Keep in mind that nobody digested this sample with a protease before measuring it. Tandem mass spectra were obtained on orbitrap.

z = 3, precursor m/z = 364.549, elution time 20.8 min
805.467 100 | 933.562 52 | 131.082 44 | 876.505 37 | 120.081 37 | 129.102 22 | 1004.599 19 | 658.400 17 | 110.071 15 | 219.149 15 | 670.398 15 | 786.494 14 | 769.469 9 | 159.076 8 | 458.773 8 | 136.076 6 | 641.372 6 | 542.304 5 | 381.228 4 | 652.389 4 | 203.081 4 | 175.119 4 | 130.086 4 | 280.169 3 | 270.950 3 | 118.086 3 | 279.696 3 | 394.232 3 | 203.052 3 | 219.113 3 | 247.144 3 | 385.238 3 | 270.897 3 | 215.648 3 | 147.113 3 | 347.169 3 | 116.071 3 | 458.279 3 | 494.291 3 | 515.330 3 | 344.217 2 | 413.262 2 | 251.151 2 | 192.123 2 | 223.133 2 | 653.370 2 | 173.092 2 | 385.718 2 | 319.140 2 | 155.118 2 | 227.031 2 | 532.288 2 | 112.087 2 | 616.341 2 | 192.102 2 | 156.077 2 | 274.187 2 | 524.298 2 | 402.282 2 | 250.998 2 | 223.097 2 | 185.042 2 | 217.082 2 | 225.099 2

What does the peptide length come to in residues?
9 residues.

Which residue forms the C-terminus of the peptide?
Lysine [K].

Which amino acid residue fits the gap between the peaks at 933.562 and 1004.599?
Here the gap is 71.037, a match for alanine (A) with its residue mass of 71.037.

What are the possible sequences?
  SAFVERVRK, probability 0.99

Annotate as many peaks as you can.
y7: 933.562
a2: 131.082
Imm-F: 120.081
y1-H2O: 129.102
y8: 1004.599
internal FV-CO: 219.149
y5-NH3: 670.398
y6: 786.494
y6-NH3: 769.469
b2: 159.076
y7-NH3++: 458.773
y1-NH3: 130.086
y4++: 279.696
internal AF: 219.113
internal FV: 247.144
y6-NH3++: 385.238
y1: 147.113
y7-H2O++: 458.279
y8-NH3++: 494.291
y5++: 344.217
internal FVER: 532.288
Imm-R-NH3: 112.087
y3: 402.282

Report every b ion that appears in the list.
b2.

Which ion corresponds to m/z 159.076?
You are looking at b2 at m/z 159.076, which corresponds to the first 2 residues (SA), charge 1+.

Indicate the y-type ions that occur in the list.
y1, y3, y4, y5, y6, y7 and y8.

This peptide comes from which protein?
Heat shock protein HSP 90-beta (HSP90AB1, P08238), residues 497 to 505 (shared; other genes: 1).